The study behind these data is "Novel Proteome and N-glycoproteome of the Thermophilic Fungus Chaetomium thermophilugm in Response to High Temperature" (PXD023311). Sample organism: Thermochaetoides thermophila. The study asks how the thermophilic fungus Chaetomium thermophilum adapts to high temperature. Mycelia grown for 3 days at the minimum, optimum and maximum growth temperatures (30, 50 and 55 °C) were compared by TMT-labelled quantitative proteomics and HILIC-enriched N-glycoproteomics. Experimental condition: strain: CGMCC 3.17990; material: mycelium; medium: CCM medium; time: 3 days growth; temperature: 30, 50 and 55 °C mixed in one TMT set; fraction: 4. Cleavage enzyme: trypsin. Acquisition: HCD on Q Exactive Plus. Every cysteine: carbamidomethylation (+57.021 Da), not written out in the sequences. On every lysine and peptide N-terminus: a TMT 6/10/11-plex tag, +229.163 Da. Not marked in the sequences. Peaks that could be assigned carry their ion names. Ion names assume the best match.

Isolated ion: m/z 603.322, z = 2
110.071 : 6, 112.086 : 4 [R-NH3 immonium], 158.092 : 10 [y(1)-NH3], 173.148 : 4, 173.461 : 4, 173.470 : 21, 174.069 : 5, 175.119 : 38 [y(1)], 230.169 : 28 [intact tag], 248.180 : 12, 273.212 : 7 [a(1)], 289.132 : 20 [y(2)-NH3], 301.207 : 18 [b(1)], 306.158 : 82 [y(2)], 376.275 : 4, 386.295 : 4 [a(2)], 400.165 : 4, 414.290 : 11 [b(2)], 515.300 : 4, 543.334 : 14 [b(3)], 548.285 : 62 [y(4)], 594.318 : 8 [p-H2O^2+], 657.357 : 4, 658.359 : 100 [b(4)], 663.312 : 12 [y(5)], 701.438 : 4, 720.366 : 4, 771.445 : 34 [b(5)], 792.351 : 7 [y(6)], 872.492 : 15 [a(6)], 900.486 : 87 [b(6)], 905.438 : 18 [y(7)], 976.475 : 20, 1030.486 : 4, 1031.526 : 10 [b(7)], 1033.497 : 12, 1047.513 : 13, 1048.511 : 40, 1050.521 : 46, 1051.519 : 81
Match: AIEDLEMR
Confidence in the match: 99%
Runners-up: none close
Monoisotopic mass: 1204.6325 Da | Explained intensity: 67% | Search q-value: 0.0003 | Organism: Chaetomium thermophilum | Neutral mass: 1204.629 Da | Residues whose order the peaks leave open: none